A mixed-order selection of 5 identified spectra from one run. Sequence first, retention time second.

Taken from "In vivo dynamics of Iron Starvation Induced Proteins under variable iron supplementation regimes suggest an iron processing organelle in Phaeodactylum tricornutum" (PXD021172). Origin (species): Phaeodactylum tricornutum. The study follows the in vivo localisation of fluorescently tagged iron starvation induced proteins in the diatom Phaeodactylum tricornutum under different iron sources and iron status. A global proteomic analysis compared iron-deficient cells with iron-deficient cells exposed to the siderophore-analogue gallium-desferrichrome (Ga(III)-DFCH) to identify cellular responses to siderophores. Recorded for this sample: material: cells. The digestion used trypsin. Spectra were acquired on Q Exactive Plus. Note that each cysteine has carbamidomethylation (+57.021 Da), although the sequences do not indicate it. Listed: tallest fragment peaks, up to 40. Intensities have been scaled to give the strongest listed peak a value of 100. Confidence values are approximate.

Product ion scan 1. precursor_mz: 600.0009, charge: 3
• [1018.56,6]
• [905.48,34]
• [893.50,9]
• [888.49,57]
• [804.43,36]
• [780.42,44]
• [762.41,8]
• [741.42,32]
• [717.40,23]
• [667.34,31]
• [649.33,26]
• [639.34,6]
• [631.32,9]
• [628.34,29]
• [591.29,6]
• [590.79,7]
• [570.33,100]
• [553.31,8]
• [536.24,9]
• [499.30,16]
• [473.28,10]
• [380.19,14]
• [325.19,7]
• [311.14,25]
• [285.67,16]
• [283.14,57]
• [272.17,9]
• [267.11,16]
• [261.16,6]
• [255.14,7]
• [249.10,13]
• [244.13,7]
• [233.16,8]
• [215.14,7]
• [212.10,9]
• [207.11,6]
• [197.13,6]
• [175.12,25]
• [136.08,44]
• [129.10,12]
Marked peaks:
| m/z | ion |
|---|---|
| 175.12 | y1 |
| 197.13 | int LT-H2O |
| 212.10 | int PN |
| 215.14 | int LT |
| 249.10 | b2-H2O |
| 267.11 | b2 |
| 285.67 | y5 2+ |
| 325.19 | int PNL |
| 380.19 | b3 |
| 473.28 | y4 |
| 536.24 | b5-H2O |
| 553.31 | y5-NH3 |
| 570.33 | y5 |
| 639.34 | a6 |
| 649.33 | b6-H2O |
| 667.34 | b6 |
| 717.40 | y6 |
| 762.41 | b7-H2O |
| 780.42 | b7 |
| 804.43 | y7 |
| 893.50 | b8 |
| 905.48 | y8 |
| 1018.56 | y9 |
Candidate: EHISSLLLTSFPNLAR, 99%
Elution time: 63.7 minutes

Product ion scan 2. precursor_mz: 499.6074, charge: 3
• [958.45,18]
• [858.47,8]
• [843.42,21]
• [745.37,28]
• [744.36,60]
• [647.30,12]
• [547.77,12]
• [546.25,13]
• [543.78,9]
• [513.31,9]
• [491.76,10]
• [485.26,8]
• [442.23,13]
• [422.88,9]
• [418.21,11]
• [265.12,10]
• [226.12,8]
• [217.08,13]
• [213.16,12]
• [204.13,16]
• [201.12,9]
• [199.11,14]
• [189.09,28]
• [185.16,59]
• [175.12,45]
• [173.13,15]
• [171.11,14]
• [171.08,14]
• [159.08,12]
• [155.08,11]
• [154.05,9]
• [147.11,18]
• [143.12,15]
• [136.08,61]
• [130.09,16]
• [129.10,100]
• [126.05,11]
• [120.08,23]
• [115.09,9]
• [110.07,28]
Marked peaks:
| m/z | ion |
|---|---|
| 175.12 | y1 |
| 185.16 | a2 |
| 213.16 | b2 |
| 418.21 | y3 |
| 442.23 | int PTKD |
| 543.78 | y9 2+ |
| 546.25 | y4 |
| 647.30 | y5 |
| 744.36 | y6 |
| 843.42 | y7 |
| 958.45 | y8 |
Candidate: LVPTKDVPTQQDR, 99%
Elution time: 19.0 minutes

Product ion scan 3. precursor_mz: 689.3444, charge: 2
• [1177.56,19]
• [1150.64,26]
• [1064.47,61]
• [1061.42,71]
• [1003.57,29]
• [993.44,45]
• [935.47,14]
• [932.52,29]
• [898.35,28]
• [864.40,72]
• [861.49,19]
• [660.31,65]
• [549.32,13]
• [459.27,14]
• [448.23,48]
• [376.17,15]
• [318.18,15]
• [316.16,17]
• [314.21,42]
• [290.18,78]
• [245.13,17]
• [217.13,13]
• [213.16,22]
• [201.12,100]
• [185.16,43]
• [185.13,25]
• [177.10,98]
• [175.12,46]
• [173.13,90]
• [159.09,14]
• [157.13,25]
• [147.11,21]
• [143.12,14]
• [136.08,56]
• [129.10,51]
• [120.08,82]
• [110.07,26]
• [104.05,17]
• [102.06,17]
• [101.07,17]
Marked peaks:
| m/z | ion |
|---|---|
| 102.06 | immonium E |
| 120.08 | immonium F |
| 157.13 | int LA-CO |
| 159.09 | immonium W |
| 173.13 | a2 |
| 175.12 | y1 |
| 185.13 | int LA |
| 201.12 | b2 |
| 217.13 | int FP-CO |
| 245.13 | int FP |
| 314.21 | b3 |
| 448.23 | y3 |
| 660.31 | y5 |
| 864.40 | y7 |
| 993.44 | y8 |
| 1064.47 | y9 |
| 1177.56 | y10 |
Candidate: SLLAEGFPDWSR, 99%
Elution time: 64.3 minutes

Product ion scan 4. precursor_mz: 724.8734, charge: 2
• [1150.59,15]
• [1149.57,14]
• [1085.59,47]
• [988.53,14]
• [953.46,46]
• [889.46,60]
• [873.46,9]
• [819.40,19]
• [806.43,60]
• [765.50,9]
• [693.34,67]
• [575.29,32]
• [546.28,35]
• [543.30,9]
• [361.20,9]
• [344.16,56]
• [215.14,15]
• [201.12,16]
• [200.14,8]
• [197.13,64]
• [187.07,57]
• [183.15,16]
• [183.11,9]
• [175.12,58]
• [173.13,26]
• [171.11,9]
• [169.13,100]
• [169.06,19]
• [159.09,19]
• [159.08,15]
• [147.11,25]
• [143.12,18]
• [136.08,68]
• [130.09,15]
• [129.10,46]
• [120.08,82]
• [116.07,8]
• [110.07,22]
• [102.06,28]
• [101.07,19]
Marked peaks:
| m/z | ion |
|---|---|
| 102.06 | a1 |
| 120.08 | immonium F |
| 143.12 | int GL-CO |
| 159.08 | a2 |
| 159.09 | immonium W |
| 169.06 | b2-H2O |
| 169.13 | int PV-CO |
| 171.11 | int GL |
| 175.12 | y1 |
| 187.07 | b2 |
| 197.13 | int PV |
| 344.16 | int PVM(ox) |
| 361.20 | y2 |
| 543.30 | y9-CH4SO 2+ |
| 546.28 | y4 |
| 575.29 | y9 2+ |
| 693.34 | y5 |
| 806.43 | y6 |
| 889.46 | y7-CH4SO |
| 953.46 | y7 |
| 988.53 | y8-CH4SO |
| 1085.59 | y9-CH4SO |
| 1149.57 | y9 |
Candidate: EGLPVM(ox)IFANWR, 99%
Elution time: 70.8 minutes

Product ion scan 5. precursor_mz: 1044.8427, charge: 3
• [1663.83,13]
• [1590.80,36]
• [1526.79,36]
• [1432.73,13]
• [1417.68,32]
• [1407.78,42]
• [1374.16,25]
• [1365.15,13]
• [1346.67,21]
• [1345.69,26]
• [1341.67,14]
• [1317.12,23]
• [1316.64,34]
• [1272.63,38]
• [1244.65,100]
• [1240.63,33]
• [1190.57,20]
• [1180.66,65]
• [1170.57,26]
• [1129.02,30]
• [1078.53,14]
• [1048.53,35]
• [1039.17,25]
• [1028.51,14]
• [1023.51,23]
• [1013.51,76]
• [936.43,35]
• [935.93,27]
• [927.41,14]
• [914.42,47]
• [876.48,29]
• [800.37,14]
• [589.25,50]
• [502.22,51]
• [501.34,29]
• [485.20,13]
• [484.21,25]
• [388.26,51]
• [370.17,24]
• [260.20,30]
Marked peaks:
| m/z | ion |
|---|---|
| 260.20 | y2 |
| 370.17 | b4-NH3 |
| 388.26 | y4 |
| 484.21 | b5-H2O |
| 485.20 | b5-NH3 |
| 501.34 | y5 |
| 502.22 | b5 |
| 589.25 | b6 |
| 800.37 | b15 2+ |
| 876.48 | y8 |
| 914.42 | b9 |
| 935.93 | b18-H2O 2+ |
| 936.43 | b18-NH3 2+ |
| 1023.51 | prec-CH4SO 3+ |
| 1028.51 | y20 2+ |
| 1039.17 | prec-NH3 3+ |
| 1048.53 | y10 |
| 1129.02 | b22 2+ |
| 1190.57 | b11 |
| 1240.63 | y24-CH4SO 2+ |
| 1244.65 | y12 |
| 1272.63 | y24 2+ |
| 1345.69 | y13 |
| 1365.15 | y26-NH3 2+ |
| 1432.73 | y14 |
| 1526.79 | y16-CH4SO |
| 1590.80 | y16 |
Candidate: NSGKDSPVEYINTHGTSTPVGDVM(ox)ELGAIK, 99%
Elution time: 49.5 minutes